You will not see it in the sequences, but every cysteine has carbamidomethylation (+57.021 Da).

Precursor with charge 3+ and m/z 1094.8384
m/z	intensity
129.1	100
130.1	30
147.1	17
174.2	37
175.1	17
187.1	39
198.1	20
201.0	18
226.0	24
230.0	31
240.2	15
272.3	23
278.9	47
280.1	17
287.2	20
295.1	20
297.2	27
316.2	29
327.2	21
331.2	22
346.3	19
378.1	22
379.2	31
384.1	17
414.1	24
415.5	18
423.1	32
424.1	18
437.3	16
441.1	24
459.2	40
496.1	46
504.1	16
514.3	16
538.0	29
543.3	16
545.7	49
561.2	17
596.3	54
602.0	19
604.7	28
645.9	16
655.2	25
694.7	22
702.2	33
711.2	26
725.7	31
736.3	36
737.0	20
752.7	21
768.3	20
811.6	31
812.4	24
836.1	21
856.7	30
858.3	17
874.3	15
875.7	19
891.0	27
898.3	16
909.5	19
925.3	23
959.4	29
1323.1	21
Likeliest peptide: MM(ox)VDKDGDVTVTNDGATILSM(ox)MDVDHQIAK, 35% / MM(ox)VDKDGDVTVTNDGATILSMM(ox)DVDHQIAK, 30% / M(ox)MVDKDGDVTVTNDGATILSM(ox)MDVDHQIAK, 15% / M(ox)MVDKDGDVTVTNDGATILSMM(ox)DVDHQIAK, 15%
Matched peaks, assuming the first:
  129.1 y1-18
  147.1 y1
  201.0 y2-17
  230.0 y4^2+
  278.9 b2
  331.2 y3
  378.1 b3
  459.2 y4
  504.1 b9^2+
  596.3 y5
  645.9 y11^2+ or b12-18^2+
  702.2 y12^2+
  711.2 y6
  725.7 y20^3+
  736.3 b6
  925.3 y8

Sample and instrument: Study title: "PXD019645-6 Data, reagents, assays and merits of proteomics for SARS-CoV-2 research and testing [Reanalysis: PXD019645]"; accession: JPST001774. Proteins were digested with trypsin. Instrument | Orbitrap Fusion Lumos. The fragment scans are low resolution (about ±0.5 m/z).